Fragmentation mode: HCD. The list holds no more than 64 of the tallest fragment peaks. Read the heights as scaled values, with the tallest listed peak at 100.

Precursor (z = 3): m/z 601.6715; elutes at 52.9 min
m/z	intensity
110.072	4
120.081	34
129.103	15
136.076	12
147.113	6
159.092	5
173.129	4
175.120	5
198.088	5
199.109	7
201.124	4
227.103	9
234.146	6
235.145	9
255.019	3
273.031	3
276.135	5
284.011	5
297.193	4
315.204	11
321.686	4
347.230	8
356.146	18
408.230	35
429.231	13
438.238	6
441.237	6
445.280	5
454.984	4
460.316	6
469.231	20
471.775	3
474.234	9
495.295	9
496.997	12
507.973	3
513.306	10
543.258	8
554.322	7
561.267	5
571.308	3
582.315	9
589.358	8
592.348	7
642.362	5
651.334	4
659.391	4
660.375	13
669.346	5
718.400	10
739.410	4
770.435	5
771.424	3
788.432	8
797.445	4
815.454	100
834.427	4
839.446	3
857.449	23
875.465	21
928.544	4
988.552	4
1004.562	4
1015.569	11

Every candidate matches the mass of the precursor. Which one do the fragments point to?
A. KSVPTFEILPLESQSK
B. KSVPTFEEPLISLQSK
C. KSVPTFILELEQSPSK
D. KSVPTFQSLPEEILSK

Which one? D, KSVPTFQSLPEEILSK. b and y ion matches: 6 for A, 5 for B, 6 for C and 17 for D.

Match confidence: 99%
Peaks accounted for: 120.081 F immonium | 129.103 y1-H2O | 147.113 y1 | 173.129 int. SL-CO | 199.109 b2-NH3 | 201.124 int. SL | 227.103 int. PE | 234.146 y2 | 276.135 int. FQ | 297.193 b3-H2O | 315.204 b3 | 321.686 b6-H2O++ | 347.230 y3 | 356.146 int. PEE | 408.230 y7++ | 429.231 b8-H2O++ | 438.238 b8++ | 460.316 y4 | 469.231 int. LPEE | 474.234 int. PTFQ | 495.295 b5-H2O | 513.306 b5 | 561.267 int. PTFQS | 582.315 int. PEEIL | 589.358 y5 | 642.362 b6-H2O | 660.375 b6 | 669.346 int. PEEILS | 718.400 y6 | 788.432 b7 | 797.445 y7-H2O | 815.454 y7 | 857.449 b8-H2O | 875.465 b8 | 928.544 y8 | 988.552 b9 | 1015.569 y9